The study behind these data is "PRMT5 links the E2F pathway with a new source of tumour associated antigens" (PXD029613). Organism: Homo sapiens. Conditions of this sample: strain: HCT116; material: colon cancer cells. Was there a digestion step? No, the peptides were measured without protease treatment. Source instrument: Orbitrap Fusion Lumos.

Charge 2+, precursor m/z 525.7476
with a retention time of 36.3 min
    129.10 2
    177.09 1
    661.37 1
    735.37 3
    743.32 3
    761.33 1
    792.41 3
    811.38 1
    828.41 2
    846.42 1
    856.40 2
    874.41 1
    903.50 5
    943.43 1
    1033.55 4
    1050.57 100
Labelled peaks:
ion	m/z
y2 +SA	177.09
y6	661.37
y7 +M	792.41
b6	761.33
b7 +I	874.41
b6-H2O	743.32
b7-H2O	856.40
b8-H2O	943.43
a7	846.42
Sequence: EEMTRNISA, high, 90%
Formula: C41H71N13O17S | Calculated monoisotopic mass: 1049.4812 Da | Precursor mass error: -0.5 ppm | Share of listed intensity explained: 11% | Order not shown by the fragments: T4-N6, S8-A9